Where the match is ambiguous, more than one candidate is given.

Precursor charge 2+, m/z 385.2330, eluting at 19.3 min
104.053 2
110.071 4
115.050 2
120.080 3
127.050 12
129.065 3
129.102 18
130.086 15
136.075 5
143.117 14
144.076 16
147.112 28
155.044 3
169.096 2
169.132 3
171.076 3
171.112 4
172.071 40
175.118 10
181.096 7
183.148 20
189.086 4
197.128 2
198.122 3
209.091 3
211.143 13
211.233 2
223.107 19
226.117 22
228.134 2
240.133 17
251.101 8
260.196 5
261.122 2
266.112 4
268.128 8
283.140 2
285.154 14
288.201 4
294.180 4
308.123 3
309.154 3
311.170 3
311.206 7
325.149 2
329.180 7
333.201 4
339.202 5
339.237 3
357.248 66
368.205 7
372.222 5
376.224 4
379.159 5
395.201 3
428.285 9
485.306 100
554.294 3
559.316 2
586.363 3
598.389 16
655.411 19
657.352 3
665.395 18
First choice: NGLGAPIK (prob. 0.99)
PTMs: none
Chemical formula: C34H60N10O10
Backbone bonds with an ion: 7 of 7
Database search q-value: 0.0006
Precursor neutral mass: 768.451 Da
Residues the ladder does not order: none
Ion assignments: 485.306 y5 | 357.248 y3 | 172.071 b2 | 147.112 y1 | 226.117 internal-GAP | 183.148 internal-PI-CO | 655.411 y7 | 129.102 y1-H2O | 144.076 a2 | 598.389 y6 | 130.086 y1-NH3 | 285.154 b3 | 143.117 internal-GL-CO | 211.143 internal-PI | 428.285 y4 | 268.128 b3-NH3 | 339.202 internal-LGAP | 260.196 y2 | 171.112 internal-GL | 376.224 precursor-H2O++ | 339.237 y3-H2O | 395.201 b5-H2O | 155.044 b2-NH3 | 129.065 internal-GA | 325.149 b4-NH3 | 228.134 internal-GLG | 169.096 internal-AP

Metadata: The sample was prepared from Actinia fragacea. Recorded for this sample: extract: SDT buffer protein extract, trypsin digest. Protein cleavage by trypsin. The instrument was Q Exactive HF.